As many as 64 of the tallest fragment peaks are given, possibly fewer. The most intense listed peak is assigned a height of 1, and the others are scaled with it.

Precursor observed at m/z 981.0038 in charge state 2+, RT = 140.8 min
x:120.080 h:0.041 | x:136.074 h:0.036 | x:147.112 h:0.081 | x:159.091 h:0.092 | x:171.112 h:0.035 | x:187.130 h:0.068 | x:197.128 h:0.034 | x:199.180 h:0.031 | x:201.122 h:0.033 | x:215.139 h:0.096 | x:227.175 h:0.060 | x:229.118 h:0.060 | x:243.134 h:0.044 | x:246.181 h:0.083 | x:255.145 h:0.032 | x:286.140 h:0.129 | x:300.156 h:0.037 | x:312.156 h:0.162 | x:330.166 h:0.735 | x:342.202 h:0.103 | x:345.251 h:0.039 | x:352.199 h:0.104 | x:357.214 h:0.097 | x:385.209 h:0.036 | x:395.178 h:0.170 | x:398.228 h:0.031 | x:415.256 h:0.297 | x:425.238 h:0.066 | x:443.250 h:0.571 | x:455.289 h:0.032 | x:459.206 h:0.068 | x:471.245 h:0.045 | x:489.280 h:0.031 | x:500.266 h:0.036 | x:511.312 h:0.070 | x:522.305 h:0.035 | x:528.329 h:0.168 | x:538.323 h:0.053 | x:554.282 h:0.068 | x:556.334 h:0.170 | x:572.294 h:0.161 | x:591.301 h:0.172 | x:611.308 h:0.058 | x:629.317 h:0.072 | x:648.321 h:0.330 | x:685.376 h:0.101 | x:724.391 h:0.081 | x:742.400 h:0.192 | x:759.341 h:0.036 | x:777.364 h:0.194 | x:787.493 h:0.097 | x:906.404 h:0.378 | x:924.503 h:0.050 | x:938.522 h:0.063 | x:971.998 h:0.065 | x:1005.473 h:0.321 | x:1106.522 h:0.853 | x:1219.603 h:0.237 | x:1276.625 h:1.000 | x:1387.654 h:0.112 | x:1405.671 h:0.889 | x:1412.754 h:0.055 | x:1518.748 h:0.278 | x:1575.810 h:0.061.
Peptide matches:
1. LTDLLEGLTVEEGPVC[Methylthio]VK [very strong, 99%]
Precursor error: +1.7 ppm
Intensity explained: 83%
Taxon: Heligmosomoides polygyrus
Precursor neutral mass: 1959.993 Da
Ion assignments:
y12	1276.63
y13	1405.67
y10	1106.52
b3	330.17
b4	443.25
y8	906.40
y6	648.32
y9	1005.47
a4	415.26
y14	1518.75
y11	1219.60
y7	777.36
b7	742.40
y5	591.30
b5	556.33
y3	395.18
b3-H2O	312.16
y13-H2O	1387.65
internal DLL	342.20
b6	685.38
b2	215.14
y2	246.18
y1	147.11
b7-H2O	724.39
internal TVEE	459.21
b4-H2O	425.24
precursor-H2O++	972.00
b9-H2O	938.52
internal DL	229.12
internal LL	227.18
b5-H2O	538.32
internal DLLE	471.25
internal LE	243.13
internal LEG	300.16
internal GL	171.11
b2-H2O	197.13
internal TV	201.12
internal LL-CO	199.18

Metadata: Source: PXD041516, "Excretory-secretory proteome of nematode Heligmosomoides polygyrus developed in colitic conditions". The sample analysed here came from Heligmosomoides polygyrus bakeri. L4 larvae collected 6 days post infection, cultured in vitro by sex; excretory-secretory proteins trypsin digested; LC-MS/MS on LTQ Orbitrap Elite (HCD); Mascot search against NCBInr Nematoda. Sample details: material: excretory-secretory products; time: L4 stage (6 days post infection). The peptides come from proteins digested with trypsin. The data come from LTQ Orbitrap Elite.